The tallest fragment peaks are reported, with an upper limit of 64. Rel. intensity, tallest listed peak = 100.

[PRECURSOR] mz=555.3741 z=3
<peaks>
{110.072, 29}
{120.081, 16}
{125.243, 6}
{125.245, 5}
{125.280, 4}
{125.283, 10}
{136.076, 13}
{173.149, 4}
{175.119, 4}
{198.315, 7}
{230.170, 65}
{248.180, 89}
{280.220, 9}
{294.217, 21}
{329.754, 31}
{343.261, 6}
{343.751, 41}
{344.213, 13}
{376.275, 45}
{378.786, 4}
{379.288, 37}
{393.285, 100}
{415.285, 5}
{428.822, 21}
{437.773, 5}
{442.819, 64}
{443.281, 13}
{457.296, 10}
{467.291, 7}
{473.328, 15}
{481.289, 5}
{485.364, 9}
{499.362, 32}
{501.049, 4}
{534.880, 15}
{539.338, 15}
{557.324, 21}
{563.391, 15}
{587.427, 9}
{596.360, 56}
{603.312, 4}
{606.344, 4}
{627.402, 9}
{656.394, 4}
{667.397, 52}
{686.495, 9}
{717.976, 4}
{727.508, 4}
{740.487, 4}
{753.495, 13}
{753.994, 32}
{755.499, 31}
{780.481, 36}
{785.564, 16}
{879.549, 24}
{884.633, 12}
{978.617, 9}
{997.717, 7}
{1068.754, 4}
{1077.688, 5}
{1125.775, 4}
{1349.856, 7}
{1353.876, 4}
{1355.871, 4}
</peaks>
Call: [TMT6plex]-K[TMT6plex]VVVLAGYK[TMT6plex] - 0.99
PTMs: a TMT 6/10/11-plex tag on the N-terminus, a TMT 6/10/11-plex tag on K1 and a TMT 6/10/11-plex tag on K9
Calculated mass: 1663.1005 Da
Explained intensity: 57%
Bond coverage: 8 of 8
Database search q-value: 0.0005
Protein match: Cytochrome P450 2K1-like (LOC115556605, A0A8C5ABK8)
Protein positions: 89-97
Organism: Gadus morhua
Annotation: b3++ at 393.285 | tag ion at 230.170 | b4++ at 442.819 | y3 at 596.360 | y4 at 667.397 | y1 at 376.275 | b2++ at 343.751 | y5 at 780.481 | b5++ at 499.362 | y6 at 879.549 | b1++ at 294.217 | b3 at 785.564 | b7++ at 563.391 | b6++ at 534.880 | y2 at 539.338 | immonium Y at 136.076 | b4 at 884.633 | b1 at 587.427 | y7 at 978.617 | b2 at 686.495 | b5 at 997.717 | y8 at 1077.688 | b7 at 1125.775 | b6 at 1068.754

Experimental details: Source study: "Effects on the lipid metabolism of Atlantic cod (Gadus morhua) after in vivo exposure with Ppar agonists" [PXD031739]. Species sampled: Gadus morhua. Recorded for this sample: material: liver. Digestion enzyme: trypsin. Precursors were fragmented using HCD; instrument: Q Exactive.